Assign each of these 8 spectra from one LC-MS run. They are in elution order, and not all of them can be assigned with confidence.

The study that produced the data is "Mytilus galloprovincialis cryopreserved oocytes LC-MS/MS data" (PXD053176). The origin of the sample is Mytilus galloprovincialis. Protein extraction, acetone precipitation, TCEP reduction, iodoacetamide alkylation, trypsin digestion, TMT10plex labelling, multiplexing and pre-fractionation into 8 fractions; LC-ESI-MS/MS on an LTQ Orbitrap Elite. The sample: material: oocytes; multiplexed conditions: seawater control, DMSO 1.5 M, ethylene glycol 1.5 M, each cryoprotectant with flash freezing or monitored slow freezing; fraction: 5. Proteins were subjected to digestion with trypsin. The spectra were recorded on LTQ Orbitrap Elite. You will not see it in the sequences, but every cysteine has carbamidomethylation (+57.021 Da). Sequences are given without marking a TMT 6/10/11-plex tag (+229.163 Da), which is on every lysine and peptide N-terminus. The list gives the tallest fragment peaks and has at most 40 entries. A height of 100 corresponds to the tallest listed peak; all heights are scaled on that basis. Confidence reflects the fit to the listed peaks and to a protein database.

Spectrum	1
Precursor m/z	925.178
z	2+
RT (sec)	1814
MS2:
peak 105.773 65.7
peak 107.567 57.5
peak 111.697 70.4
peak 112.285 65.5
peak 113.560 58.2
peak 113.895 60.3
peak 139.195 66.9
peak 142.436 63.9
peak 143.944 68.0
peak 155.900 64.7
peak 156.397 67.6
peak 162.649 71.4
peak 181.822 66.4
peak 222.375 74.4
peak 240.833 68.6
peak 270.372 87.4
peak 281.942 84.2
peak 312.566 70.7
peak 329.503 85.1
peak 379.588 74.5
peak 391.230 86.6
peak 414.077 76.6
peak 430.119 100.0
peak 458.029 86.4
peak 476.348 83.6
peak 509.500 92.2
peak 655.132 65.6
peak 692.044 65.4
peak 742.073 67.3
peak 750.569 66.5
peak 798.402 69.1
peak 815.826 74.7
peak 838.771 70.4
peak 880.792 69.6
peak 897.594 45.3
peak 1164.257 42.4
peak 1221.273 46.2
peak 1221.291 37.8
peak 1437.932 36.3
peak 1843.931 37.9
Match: no reliable match

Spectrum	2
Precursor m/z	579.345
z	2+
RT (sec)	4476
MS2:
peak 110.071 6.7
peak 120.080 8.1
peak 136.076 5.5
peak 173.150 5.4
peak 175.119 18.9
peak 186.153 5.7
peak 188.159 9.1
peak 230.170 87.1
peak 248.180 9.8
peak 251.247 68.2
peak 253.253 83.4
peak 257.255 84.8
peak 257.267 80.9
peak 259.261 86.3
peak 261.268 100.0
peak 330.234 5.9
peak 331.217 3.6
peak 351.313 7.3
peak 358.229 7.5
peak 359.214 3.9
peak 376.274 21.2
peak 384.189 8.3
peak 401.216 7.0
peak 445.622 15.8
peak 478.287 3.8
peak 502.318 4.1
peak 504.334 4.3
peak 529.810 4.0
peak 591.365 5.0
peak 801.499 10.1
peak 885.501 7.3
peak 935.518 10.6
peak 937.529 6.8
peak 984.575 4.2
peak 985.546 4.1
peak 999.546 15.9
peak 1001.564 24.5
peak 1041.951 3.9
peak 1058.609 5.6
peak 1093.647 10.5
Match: unassigned

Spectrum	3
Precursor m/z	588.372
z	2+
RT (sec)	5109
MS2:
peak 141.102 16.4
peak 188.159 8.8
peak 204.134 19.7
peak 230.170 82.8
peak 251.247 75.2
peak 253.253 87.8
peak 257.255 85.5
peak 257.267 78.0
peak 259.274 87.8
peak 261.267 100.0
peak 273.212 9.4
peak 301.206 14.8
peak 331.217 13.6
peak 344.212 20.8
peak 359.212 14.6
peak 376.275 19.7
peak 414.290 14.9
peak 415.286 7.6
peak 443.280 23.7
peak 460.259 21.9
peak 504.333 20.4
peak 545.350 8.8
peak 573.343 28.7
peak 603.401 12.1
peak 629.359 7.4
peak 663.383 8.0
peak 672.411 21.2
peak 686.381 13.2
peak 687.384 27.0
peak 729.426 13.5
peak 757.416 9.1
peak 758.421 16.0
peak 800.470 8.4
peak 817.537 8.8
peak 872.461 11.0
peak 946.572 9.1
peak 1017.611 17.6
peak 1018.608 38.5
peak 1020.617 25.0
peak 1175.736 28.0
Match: ALVSEAK (favoured, 70%)
Assigned peaks: 230.17 cleaved tag, 273.21 a1, 301.21 b1, 376.28 y1, 414.29 b2, 663.38 y4, 729.43 b5, 800.47 b6, 1175.74 prec

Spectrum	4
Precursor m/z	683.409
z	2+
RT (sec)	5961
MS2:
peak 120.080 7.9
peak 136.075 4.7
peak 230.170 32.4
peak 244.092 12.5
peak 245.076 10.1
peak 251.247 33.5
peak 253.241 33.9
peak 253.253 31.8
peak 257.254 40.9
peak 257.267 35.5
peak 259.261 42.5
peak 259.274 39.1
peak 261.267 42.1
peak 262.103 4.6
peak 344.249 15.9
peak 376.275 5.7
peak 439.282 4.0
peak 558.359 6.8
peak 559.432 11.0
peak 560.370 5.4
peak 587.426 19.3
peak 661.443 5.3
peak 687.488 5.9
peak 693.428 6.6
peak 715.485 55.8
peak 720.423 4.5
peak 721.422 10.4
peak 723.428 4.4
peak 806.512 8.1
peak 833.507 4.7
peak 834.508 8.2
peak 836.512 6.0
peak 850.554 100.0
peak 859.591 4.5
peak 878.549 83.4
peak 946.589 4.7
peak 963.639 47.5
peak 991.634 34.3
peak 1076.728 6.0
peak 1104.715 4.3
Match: KQYLIQD (uncertain, 50%)
Assigned peaks: 136.08 imm Y, 230.17 cleaved tag, 244.09 y2-H2O, 245.08 y2-NH3, 262.10 y2, 559.43 a1, 587.43 b1, 687.49 a2, 715.49 b2, 850.55 a3, 878.55 b3, 963.64 a4, 991.63 b4, 1076.73 a5, 1104.72 b5

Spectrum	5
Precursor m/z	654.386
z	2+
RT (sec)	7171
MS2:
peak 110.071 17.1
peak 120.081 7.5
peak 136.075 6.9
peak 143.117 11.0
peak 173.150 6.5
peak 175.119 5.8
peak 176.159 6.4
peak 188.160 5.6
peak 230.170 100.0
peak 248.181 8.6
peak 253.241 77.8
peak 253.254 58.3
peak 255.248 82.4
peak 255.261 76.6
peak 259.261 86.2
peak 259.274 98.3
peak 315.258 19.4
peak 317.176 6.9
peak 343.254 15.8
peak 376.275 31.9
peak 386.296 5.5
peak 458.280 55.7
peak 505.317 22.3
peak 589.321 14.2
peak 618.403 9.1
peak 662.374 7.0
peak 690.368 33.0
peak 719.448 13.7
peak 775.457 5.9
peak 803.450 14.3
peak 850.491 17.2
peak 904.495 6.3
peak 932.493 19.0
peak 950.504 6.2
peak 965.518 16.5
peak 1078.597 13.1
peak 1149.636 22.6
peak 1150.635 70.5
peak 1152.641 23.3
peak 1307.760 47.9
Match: LDMTIEK (secure, 98%)
Modified residues: only the fixed ones
Order not shown by the fragments: none
Assigned peaks: 230.17 cleaved tag, 315.26 a1, 343.25 b1, 376.28 y1, 458.28 b2, 505.32 y2, 589.32 b3, 618.40 y3, 662.37 a4, 690.37 b4, 719.45 y4, 775.46 a5, 803.45 b5, 850.49 y5, 904.50 a6, 932.49 b6, 965.52 y6, 1307.76 prec

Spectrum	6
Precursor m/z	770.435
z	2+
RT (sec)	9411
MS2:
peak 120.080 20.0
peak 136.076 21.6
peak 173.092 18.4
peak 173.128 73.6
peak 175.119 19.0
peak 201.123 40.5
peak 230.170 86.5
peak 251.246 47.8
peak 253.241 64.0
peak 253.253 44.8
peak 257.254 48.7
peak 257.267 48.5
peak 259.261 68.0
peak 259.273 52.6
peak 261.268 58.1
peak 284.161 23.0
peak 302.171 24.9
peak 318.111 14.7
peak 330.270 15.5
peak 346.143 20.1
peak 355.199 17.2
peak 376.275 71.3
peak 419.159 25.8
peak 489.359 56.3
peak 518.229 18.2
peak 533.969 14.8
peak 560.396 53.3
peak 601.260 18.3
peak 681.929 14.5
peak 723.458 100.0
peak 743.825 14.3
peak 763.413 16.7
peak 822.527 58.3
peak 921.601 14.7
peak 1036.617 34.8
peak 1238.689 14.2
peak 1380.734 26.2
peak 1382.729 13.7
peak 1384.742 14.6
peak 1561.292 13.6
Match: no confident match

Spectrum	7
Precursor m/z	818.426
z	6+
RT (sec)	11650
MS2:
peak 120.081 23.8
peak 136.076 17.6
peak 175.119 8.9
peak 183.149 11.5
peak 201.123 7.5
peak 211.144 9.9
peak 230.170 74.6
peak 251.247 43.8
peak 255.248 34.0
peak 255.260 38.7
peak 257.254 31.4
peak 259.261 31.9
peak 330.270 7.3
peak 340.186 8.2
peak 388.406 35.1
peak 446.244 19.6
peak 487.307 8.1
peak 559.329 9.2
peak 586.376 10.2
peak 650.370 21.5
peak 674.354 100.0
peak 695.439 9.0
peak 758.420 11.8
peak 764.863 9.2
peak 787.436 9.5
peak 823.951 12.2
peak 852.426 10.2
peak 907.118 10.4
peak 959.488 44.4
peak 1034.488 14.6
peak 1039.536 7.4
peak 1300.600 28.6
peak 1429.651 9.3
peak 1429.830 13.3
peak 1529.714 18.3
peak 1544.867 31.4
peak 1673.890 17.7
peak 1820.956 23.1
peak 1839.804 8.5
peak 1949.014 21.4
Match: unknown
Some peaks fit a peptide that may have been co-isolated: SEIDLGDIKDEFQQLYEKPLEEAVESECGGDYKR, 6+, precursor 818.59. Ions: 175.12 y1, 446.24 b2, 559.33 b3, 674.35 b4, 695.44 y3, 787.44 b5, 959.49 b7, 1429.65 y10, 1429.83 b9, 1544.87 b10, 1673.89 b11, 1820.96 b12

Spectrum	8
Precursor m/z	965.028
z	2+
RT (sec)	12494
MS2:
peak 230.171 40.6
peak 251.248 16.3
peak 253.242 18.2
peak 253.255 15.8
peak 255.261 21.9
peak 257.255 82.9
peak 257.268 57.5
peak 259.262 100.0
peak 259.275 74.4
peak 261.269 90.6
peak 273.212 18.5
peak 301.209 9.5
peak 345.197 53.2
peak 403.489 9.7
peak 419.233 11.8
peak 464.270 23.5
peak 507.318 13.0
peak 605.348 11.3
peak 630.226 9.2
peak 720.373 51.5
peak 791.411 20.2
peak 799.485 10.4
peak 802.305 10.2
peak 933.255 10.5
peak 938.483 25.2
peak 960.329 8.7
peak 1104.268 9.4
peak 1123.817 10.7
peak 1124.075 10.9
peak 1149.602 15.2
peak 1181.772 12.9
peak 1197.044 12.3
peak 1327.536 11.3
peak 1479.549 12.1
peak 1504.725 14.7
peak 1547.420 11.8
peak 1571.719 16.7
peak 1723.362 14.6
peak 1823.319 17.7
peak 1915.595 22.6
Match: DFIDAFLLEEMK (favoured, 70%)
Assigned peaks: 230.17 cleaved tag, 345.20 b1, 464.27 a2, 507.32 y2, 605.35 b3, 720.37 b4, 791.41 b5, 938.48 b6